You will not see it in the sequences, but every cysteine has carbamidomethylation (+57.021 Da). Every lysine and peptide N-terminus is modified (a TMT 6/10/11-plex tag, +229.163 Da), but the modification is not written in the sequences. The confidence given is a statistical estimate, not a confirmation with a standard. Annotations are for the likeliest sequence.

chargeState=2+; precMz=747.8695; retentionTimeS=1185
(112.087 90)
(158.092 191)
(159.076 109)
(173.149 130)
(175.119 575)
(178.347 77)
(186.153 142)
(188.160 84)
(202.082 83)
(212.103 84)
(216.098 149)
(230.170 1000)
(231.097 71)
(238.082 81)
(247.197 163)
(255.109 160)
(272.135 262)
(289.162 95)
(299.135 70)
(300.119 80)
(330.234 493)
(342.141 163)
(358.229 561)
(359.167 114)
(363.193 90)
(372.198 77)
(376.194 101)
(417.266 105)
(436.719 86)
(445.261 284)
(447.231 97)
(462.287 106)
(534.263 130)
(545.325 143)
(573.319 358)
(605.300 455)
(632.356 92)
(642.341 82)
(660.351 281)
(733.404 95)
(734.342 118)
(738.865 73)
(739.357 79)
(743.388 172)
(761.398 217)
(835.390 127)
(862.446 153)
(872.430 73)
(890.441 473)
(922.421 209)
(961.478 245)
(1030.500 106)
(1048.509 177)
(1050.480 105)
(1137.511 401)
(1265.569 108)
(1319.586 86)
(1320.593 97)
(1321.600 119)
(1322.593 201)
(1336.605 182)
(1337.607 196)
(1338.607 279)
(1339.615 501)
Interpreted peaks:
ion	m/z
y1	175.12
y2	289.16
y3	376.19
y4	447.23
y5	534.26
y6	605.30
y7	734.34
y8	835.39
y9	922.42
y10	1050.48
y11	1137.51
b1	358.23
b2	445.26
b3	573.32
b4	660.35
b5	761.40
b6	890.44
b7	961.48
b8	1048.51
y1-NH3	158.09
y2-NH3	272.14
y3-NH3	359.17
b4-H2O	642.34
b5-H2O	743.39
b6-H2O	872.43
b8-H2O	1030.50
a1	330.23
a2	417.27
a3	545.33
a4	632.36
a5	733.40
a6	862.45
precursor-H2O^2+	738.87
precursor-NH3^2+	739.36
internal AS	159.08
internal SN	202.08
internal SQ	216.10
internal TE	231.10
Imm-R-NH3	112.09
whole tag	230.17
Call: QSQSTEASASNR
Match probability: 0.99
PTMs: only the fixed ones; Elemental formula: C55[13C]4H100N19[15N]O25; Calculated mass: 1493.7273 Da; Cleavages seen: 11 of 11; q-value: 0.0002; From protein: E3 ubiquitin-protein ligase RNF115 (RNF115, Q9Y4L5); Location: 280-291; Species: Homo sapiens; Residues whose order the peaks leave open: none

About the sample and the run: Species listed for the study: Homo sapiens and Mus musculus. The enzyme used for digestion was trypsin. Note that the data were acquired on LTQ Orbitrap with HCD fragmentation.